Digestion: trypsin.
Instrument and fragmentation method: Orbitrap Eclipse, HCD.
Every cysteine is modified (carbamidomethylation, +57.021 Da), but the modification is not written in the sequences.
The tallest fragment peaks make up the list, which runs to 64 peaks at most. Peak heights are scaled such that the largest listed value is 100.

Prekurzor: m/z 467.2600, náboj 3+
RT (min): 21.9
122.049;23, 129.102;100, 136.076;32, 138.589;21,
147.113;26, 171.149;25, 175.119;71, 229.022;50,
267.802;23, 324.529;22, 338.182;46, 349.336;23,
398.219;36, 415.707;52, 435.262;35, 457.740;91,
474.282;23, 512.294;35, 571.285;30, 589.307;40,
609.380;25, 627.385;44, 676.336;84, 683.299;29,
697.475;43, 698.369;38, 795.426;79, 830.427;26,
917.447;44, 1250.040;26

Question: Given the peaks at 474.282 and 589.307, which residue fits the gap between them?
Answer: The residue matching the gap of 115.025 is aspartate (D), residue mass 115.027.

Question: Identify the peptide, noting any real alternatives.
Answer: KLQLSGPSDGNKR
Reliability: 99%

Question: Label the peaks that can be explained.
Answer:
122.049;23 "?", 129.102;100 "?", 136.076;32 "?", 138.589;21 "?",
147.113;26 "?", 171.149;25 "?", 175.119;71 "y1", 229.022;50 "?",
267.802;23 "?", 324.529;22 "?", 338.182;46 "?", 349.336;23 "?",
398.219;36 "?", 415.707;52 "y8^2", 435.262;35 "?", 457.740;91 "?",
474.282;23 "y4", 512.294;35 "?", 571.285;30 "?", 589.307;40 "y5",
609.380;25 "b6-H2O", 627.385;44 "b6", 676.336;84 "y6", 683.299;29 "?",
697.475;43 "?", 698.369;38 "?", 795.426;79 "?", 830.427;26 "y8",
917.447;44 "y9", 1250.040;26 "?"